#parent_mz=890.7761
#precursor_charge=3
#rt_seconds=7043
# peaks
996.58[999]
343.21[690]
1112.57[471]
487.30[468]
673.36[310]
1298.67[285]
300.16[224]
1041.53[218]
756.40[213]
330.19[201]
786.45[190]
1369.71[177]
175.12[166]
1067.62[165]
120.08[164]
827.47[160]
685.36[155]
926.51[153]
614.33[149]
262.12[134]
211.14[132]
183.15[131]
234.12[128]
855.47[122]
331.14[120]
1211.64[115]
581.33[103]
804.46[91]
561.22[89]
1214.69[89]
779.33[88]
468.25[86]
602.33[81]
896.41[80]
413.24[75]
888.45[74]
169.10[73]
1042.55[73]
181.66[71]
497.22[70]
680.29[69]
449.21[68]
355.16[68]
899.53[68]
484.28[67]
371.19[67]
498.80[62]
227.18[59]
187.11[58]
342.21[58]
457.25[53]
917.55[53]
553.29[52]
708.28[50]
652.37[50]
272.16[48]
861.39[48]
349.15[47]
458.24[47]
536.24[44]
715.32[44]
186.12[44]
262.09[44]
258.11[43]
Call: NFSYGLDVPAMGGM(ox)FAPLIADGALAR 45%; or NFSYGLDVPAM(ox)GGMFAPLIADGALAR 40%
Source protein: Possible enoyl-CoA hydratase EchA21 (Enoyl hydrase) (Unsaturated acyl-CoA hydratase) (Crotonase) (echA21, P75019); Protein's organism: Mycobacterium tuberculosis; Measured neutral mass: 2669.306 Da
What each peak is, taking the likeliest candidate: [(120.08, "F immonium"), (175.12, "y1"), (234.12, "a2"), (262.09, "int(GGM(ox))"), (262.12, "b2"), (300.16, "int(IAD)"), (331.14, "b3-H2O"), (349.15, "b3"), (413.24, "int(LIAD)"), (449.21, "int(YGLD)"), (487.30, "y5"), (498.80, "y10²⁺"), (561.22, "int(PAMGGM(ox))"), (602.33, "y6"), (673.36, "y7"), (786.45, "y8"), (896.41, "b8"), (899.53, "y9"), (996.58, "y10"), (1067.62, "y11"), (1214.69, "y12")]

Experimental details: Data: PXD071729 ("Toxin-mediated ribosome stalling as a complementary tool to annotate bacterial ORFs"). Sample from Mycobacterium tuberculosis H37Rv. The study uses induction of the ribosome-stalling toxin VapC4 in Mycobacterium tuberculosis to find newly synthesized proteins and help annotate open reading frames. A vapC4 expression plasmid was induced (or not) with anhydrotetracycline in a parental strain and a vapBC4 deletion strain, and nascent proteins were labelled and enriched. Proteins were subjected to digestion with trypsin. MS/MS acquired on Orbitrap Eclipse.